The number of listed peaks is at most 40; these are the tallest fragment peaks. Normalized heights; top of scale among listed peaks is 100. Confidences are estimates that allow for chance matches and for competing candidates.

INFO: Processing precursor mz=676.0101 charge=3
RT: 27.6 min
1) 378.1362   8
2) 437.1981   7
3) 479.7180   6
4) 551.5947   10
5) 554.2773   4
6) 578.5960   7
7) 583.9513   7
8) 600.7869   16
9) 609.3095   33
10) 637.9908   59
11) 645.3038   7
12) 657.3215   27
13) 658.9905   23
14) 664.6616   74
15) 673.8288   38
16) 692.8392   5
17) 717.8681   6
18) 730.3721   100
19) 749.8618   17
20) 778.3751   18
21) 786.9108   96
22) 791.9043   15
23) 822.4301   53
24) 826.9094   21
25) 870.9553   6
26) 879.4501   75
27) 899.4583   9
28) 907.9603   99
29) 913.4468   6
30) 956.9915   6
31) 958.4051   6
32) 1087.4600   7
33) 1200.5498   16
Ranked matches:
* NPGNALLEYRGNAGSHDLK: strong
Calculated monoisotopic mass: 2025.0028 Da; Error: +2.8 ppm; Stretches of unproven order: Y9-K19
Ions assigned: [(600.7869, "y11-NH3++"), (609.3095, "y11++"), (637.9908, "y18+++"), (673.8288, "y12++"), (730.3721, "y13++"), (786.9108, "y14++"), (822.4301, "y15++"), (879.4501, "y16++"), (899.4583, "y17-NH3++"), (907.9603, "y17++")]

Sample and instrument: Organism of origin: Arabidopsis thaliana. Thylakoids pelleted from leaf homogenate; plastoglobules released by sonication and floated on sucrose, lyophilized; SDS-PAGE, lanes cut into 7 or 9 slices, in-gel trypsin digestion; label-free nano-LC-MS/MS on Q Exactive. The sample: strain: Col-0; time: 2.5 weeks growth; medium: soil, 16 hour photoperiod. Enzyme: trypsin. The experiment used Q Exactive as its mass spectrometer.